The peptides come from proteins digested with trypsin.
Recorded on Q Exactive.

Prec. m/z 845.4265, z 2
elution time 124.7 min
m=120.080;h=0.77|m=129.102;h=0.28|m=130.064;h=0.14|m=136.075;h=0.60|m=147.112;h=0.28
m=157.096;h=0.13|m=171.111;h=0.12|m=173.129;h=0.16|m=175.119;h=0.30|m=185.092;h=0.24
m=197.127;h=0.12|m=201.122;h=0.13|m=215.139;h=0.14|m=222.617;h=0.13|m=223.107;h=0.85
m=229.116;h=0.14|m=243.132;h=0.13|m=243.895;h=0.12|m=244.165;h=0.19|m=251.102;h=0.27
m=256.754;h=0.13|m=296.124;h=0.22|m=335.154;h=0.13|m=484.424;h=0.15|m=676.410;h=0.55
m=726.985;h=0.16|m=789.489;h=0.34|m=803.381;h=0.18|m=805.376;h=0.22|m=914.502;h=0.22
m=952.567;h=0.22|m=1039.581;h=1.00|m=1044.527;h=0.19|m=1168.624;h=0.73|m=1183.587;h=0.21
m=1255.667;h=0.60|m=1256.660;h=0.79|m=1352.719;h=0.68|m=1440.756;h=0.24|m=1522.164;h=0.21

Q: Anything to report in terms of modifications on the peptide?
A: No modifications to list.

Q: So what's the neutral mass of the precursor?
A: The expression (m/z − 1.00728) × 2 evaluates to 1688.838 Da.

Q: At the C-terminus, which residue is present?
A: The residue is arginine (R).

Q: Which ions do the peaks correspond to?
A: 175.119 y1; 676.410 y5; 789.489 y6; 952.567 y7; 1039.581 y8; 1168.624 y9; 1255.667 y10; 1352.719 y11; 251.102 b2; 223.107 a2; 157.096 internal SP-CO; 185.092 internal SP; 120.080 immonium F; 136.075 immonium Y; 1256.660 y10 iso1

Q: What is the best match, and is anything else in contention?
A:
  SYSPSESYIQLFLR: firm, 99%

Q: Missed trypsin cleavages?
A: Count: 0.